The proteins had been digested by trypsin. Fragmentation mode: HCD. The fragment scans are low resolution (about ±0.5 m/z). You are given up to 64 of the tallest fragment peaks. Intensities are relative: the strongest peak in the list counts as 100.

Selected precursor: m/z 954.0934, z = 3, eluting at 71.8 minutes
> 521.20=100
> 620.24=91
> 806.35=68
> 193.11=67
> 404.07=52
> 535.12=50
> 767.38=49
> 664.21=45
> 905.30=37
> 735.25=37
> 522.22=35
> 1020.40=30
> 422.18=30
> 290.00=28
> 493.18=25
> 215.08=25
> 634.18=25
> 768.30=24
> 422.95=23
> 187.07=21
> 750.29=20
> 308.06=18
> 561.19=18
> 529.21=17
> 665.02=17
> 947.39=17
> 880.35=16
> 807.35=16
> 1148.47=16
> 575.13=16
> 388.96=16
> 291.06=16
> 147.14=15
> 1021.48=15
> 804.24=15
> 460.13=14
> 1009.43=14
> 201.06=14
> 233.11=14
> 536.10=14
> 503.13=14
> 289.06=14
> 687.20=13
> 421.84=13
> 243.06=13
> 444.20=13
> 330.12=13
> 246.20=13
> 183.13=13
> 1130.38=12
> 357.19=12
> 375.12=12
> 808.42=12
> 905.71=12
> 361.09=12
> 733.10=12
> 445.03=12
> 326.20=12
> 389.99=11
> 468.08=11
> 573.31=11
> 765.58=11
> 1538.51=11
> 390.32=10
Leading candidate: [+57.0215]-YSNVVFLEVDVDDC[+57.0215]QDVAAEC[+57.0215]EVK 0.70
Identified fragments: y1 147.14; y2 246.20; y3 375.12; y4 535.12; y5 664.21; y6 735.25; y7 806.35; y8 905.30; y9 1020.40; y10 1148.47; y13 1538.51; b2 308.06; b3 422.18; b4 521.20; b5 620.24; b6 767.38; b7 880.35; b8 1009.43; y3-H2O 357.19; y10-H2O 1130.38; b2-H2O 290.00; b3-H2O 404.07; b4-H2O 503.13; b6-NH3 750.29; a1 193.11; a4 493.18; b4 iso1 522.22; y4 iso1 536.10; y5 iso1 665.02; b6 iso1 768.30; y7 iso1 807.35; y9 iso1 1021.48